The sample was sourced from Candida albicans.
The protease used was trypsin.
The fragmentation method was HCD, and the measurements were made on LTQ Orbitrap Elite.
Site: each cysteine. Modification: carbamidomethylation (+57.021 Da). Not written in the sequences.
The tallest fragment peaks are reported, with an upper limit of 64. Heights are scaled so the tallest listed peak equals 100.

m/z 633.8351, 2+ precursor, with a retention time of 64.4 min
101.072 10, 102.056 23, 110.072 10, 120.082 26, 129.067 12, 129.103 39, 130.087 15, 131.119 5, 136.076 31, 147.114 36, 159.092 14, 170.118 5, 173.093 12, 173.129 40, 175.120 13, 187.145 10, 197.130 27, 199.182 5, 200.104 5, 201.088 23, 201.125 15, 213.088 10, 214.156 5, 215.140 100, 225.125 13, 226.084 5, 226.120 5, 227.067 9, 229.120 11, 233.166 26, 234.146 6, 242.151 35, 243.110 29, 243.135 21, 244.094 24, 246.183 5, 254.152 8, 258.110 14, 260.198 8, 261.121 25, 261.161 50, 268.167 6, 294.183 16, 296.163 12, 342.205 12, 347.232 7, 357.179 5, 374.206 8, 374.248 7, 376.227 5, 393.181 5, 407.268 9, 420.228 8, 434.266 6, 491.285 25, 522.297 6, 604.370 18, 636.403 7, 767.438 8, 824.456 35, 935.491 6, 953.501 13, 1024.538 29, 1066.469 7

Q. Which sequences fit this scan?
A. EIAEGYLGSTVK
Estimated probability: 0.99

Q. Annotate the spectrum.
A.
y1 +K 147.11
y2 +V 246.18
y3 +T 347.23
y4 +S 434.27
y5 +G 491.29
y6 +L 604.37
y7 +Y 767.44
y8 +G 824.46
y9 +E 953.50
y10 +A 1024.54
b2 +EI 243.14
y1-H2O 129.10
y1-NH3 130.09
y9-H2O 935.49
b2-H2O 225.13
b3-H2O 296.16
a1 102.06
a2 215.14
int. AEG 258.11
Y immonium 136.08

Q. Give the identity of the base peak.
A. That peak, m/z 215.140, is a2: the first 2 residues (EI), charge 1+, minus CO.